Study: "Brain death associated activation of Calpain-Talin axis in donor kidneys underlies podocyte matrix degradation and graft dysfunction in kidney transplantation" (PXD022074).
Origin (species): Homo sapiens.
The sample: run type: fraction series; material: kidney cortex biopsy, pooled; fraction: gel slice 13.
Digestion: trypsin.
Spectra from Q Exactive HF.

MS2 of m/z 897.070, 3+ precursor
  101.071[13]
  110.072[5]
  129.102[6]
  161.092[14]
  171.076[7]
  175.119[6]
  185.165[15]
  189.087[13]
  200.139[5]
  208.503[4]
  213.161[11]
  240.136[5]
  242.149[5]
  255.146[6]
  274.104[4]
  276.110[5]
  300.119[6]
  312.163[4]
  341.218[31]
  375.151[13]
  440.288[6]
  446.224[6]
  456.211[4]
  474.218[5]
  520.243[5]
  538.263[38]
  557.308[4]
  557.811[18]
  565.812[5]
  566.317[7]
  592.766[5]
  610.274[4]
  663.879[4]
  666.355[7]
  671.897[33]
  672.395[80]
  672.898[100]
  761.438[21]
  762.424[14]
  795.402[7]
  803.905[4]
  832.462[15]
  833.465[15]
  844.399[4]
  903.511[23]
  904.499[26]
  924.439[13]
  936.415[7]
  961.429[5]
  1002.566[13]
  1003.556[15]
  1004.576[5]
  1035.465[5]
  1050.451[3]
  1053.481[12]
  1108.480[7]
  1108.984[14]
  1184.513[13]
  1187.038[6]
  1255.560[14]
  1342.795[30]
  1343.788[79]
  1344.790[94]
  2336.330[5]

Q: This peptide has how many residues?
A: Number of residues: 25.

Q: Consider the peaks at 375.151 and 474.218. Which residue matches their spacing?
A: Observed difference: 99.067. Matching residue: valine (V). Residue mass: 99.068.

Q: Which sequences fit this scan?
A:
- TSEGVTNEKGTDSQAMEEEKPEGHV, high, 99%

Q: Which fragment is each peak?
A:
m/z 101.071: imm(Q)
m/z 110.072: imm(H)
m/z 161.092: a2
m/z 171.076: b2-H2O
m/z 189.087: b2
m/z 255.146: y2
m/z 274.104: SEG internal
m/z 300.119: b3-H2O
m/z 312.163: y3
m/z 375.151: b4
m/z 446.224: a5
m/z 456.211: b5-H2O
m/z 474.218: b5
m/z 520.243: y5-H2O
m/z 538.263: y5
m/z 592.766: y10 2+
m/z 610.274: b12 2+
m/z 666.355: y6
m/z 795.402: y7
m/z 924.439: y8
m/z 936.415: y17 2+
m/z 1035.465: y9-H2O
m/z 1053.481: y9
m/z 1108.480: y20 2+
m/z 1108.984: y20 2+ M+1
m/z 1184.513: y10
m/z 1255.560: y11